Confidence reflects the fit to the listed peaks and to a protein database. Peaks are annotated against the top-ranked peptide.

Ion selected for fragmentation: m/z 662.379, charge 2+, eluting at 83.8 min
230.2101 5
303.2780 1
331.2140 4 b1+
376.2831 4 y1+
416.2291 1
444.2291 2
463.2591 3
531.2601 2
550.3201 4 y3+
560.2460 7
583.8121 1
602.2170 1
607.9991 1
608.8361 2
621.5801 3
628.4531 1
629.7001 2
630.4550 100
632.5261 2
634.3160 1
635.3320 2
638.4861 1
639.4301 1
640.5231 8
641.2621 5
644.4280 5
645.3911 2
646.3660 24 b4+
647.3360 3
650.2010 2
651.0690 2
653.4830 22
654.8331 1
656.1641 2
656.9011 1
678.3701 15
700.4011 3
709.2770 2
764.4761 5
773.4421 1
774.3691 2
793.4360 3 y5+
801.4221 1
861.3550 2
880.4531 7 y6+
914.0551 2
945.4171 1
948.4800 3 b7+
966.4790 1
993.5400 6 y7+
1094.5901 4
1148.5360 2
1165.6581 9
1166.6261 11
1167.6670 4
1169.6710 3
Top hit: [+229.1629]-TLSDQSSK[+229.1629], 0.99
Mods: a TMT 6/10/11-plex tag on the N-terminus and a TMT 6/10/11-plex tag on K8; Elemental formula: C50[13C]8H100N12[15N]2O20; Theoretical neutral mass: 1322.7447 Da; Bond coverage: 6 of 7; From protein: Long-chain-fatty-acid--CoA ligase 4 (Acsl4, O35547); Measured neutral mass: 1322.743 Da; Termini: one end was not made by the enzyme; Order taken from the database: none

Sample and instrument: Material from Rattus norvegicus was analysed. Peptides were produced with trypsin as the protease. MS/MS on Orbitrap Fusion Lumos, fragmentation by CID.